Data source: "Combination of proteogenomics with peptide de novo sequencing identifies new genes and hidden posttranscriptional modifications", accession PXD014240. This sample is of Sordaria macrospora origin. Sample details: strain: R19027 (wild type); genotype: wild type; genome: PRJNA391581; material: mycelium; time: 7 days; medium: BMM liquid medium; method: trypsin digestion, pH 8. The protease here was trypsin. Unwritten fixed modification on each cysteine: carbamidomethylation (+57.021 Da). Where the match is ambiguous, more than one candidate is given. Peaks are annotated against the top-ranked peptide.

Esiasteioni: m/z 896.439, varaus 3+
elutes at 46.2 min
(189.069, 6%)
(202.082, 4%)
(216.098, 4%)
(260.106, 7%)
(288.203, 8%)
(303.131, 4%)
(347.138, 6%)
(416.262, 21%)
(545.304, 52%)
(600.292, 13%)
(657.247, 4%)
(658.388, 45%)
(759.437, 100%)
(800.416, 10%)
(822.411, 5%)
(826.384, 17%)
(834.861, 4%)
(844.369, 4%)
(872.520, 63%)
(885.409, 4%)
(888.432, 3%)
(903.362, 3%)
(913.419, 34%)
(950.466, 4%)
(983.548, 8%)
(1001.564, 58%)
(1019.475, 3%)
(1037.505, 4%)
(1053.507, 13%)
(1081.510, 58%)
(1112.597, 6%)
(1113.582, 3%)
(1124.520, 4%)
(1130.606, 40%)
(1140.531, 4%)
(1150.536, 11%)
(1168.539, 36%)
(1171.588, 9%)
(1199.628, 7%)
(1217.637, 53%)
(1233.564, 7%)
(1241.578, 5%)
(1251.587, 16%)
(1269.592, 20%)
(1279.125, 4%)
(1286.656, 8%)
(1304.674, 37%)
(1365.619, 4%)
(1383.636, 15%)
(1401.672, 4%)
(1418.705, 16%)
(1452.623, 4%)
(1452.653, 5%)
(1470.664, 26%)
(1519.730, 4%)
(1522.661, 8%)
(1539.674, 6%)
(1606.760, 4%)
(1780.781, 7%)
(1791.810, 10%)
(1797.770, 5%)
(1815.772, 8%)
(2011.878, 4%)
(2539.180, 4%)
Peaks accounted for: b2 at 189.07, internal NS at 202.08, internal TN at 216.10, b3 at 260.11, y2 at 288.20, internal STN at 303.13, b4 at 347.14, y3 at 416.26, y4 at 545.30, b6 at 600.29, y5 at 658.39, y6 at 759.44, b8 at 826.38, b17-H2O 2+ at 834.86, y7 at 872.52, b9 at 913.42, y8-H2O at 983.55, y8 at 1001.56, a11 at 1053.51, b11 at 1081.51, y9-H2O at 1112.60, y9-NH3 at 1113.58, y9 at 1130.61, b12-H2O at 1150.54, b12 at 1168.54, y10-H2O at 1199.63, y10 at 1217.64, b13-H2O at 1251.59, b13 at 1269.59, y11-H2O at 1286.66, y11 at 1304.67, b14-H2O at 1365.62, b14 at 1383.64, y12 at 1418.71, b15-H2O at 1452.65, b15 at 1470.66, b16-H2O at 1539.67, b18-H2O at 1797.77, b18 at 1815.77
Top hit: MGASPRPESPASTNSSEELTIEQLR [99%]
Modified residues: none
Elemental formula: C110H183N33O43S
Monoisotopic mass: 2686.2868 Da
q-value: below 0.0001
Protein match: Actin cytoskeleton-regulatory complex protein PAN1 (SMACR_05347, A0A8S8ZSI4)
Organism: Sordaria macrospora
Measured neutral mass: 2686.295 Da